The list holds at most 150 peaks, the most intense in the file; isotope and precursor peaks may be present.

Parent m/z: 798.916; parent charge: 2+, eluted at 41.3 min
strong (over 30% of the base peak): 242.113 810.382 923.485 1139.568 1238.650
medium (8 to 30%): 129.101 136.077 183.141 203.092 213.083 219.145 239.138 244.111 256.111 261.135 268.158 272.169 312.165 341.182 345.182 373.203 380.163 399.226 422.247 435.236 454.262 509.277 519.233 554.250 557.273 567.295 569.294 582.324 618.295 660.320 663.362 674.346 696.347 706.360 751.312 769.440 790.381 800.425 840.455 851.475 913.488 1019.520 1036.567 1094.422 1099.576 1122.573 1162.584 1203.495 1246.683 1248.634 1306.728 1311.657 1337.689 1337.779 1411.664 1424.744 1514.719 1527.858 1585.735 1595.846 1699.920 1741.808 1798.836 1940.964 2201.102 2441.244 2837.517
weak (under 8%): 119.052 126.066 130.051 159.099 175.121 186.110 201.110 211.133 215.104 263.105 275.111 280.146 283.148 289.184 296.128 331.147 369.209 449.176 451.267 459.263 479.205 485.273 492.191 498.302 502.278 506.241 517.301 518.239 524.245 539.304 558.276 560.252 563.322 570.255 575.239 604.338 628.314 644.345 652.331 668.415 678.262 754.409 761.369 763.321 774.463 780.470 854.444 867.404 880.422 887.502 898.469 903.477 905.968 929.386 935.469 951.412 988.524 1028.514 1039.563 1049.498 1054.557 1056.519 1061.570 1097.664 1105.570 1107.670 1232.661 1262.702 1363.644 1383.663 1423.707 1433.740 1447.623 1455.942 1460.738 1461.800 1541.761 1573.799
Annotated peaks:
175.121 → y1 +R
272.169 → y2 +P
435.236 → y3 +Y
582.324 → y4 +F
696.347 → y5 +N
810.382 → y6 +N
923.485 → y7 +L
1036.567 → y8 +L
1139.568 → y9 +C
1238.650 → y10 +V
1337.689 → y11 +V
1424.744 → y12 +S
674.346 → b7
1162.584 → b11
1019.520 → y8-NH3
1122.573 → y9-NH3
242.113 → b3-H2O
341.182 → b4-H2O
769.440 → b8-H2O
790.381 → prec-NH3++
136.077 → Imm-Y
Suggested sequence: TASVVCLLNNFYPR
How sure: 0.99
Modified residues: none; Chemical formula: C72H113N19O20S; Calculated mass: 1595.8130 Da; Share of listed intensity explained: 33%; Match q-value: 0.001; Observed mass: 1595.817 Da; Order taken from the database: T1-A2

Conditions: The sample under study is from Homo sapiens. The sample: run type: fraction series; strain: IHW09052; material: HLA-homozygous B lymphoblastoid cells; medium: RPMI with 15% fetal bovine serum and sodium pyruvate; extract: HLA-DQ-bound peptides (SPVL3 antibody affinity eluate); fraction: RP-HPLC fraction 26. There was no protease digestion in this experiment. Recorded on TripleTOF 5600.